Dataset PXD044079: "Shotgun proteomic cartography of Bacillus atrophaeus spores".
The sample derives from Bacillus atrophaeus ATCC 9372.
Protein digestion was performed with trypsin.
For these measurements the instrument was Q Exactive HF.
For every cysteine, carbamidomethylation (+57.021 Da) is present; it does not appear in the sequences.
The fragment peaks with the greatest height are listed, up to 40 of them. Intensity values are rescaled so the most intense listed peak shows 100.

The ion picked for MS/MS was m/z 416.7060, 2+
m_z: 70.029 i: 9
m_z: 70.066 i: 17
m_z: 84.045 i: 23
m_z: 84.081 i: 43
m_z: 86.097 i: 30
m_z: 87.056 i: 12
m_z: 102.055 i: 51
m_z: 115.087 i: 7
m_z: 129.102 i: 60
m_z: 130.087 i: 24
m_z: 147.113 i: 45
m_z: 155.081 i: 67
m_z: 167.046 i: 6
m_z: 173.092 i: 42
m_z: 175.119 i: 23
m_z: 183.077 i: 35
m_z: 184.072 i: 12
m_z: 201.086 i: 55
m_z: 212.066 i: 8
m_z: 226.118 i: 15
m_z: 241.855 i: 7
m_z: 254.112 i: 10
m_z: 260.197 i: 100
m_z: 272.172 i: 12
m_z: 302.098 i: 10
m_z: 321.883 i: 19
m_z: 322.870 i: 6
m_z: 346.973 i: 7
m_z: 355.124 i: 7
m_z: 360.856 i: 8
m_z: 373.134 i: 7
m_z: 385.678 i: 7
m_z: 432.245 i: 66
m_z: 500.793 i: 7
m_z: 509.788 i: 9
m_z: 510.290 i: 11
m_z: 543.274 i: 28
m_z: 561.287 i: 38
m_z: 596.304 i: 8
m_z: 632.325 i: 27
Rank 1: EAAEGDLK
Estimated confidence: 0.99
Not ruled out: nothing close
PTMs: none; Monoisotopic mass: 831.3974 Da; Error: +0.0 ppm; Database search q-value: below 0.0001; Taxon: Bacillus atrophaeus; Measured neutral mass: 831.397 Da; Residues whose order the peaks leave open: E1-A2, G5-D6
Peak annotations:
m_z: 70.029 i: 9 annotation: ?
m_z: 70.066 i: 17 annotation: ?
m_z: 84.045 i: 23 annotation: immonium E-H2O
m_z: 84.081 i: 43 annotation: immonium K-NH3
m_z: 86.097 i: 30 annotation: immonium L/I
m_z: 87.056 i: 12 annotation: ?
m_z: 102.055 i: 51 annotation: a1
m_z: 115.087 i: 7 annotation: ?
m_z: 129.102 i: 60 annotation: y1-H2O
m_z: 130.087 i: 24 annotation: y1-NH3
m_z: 147.113 i: 45 annotation: y1
m_z: 155.081 i: 67 annotation: ?
m_z: 167.046 i: 6 annotation: ?
m_z: 173.092 i: 42 annotation: a2
m_z: 175.119 i: 23 annotation: ?
m_z: 183.077 i: 35 annotation: b2-H2O
m_z: 184.072 i: 12 annotation: ?
m_z: 201.086 i: 55 annotation: b2
m_z: 212.066 i: 8 annotation: ?
m_z: 226.118 i: 15 annotation: ?
m_z: 241.855 i: 7 annotation: ?
m_z: 254.112 i: 10 annotation: b3-H2O
m_z: 260.197 i: 100 annotation: y2
m_z: 272.172 i: 12 annotation: ?
m_z: 302.098 i: 10 annotation: EGD internal
m_z: 321.883 i: 19 annotation: ?
m_z: 322.870 i: 6 annotation: ?
m_z: 346.973 i: 7 annotation: ?
m_z: 355.124 i: 7 annotation: ?
m_z: 360.856 i: 8 annotation: ?
m_z: 373.134 i: 7 annotation: AEGD internal
m_z: 385.678 i: 7 annotation: ?
m_z: 432.245 i: 66 annotation: y4
m_z: 500.793 i: 7 annotation: ?
m_z: 509.788 i: 9 annotation: ?
m_z: 510.290 i: 11 annotation: ?
m_z: 543.274 i: 28 annotation: y5-H2O
m_z: 561.287 i: 38 annotation: y5
m_z: 596.304 i: 8 annotation: ?
m_z: 632.325 i: 27 annotation: y6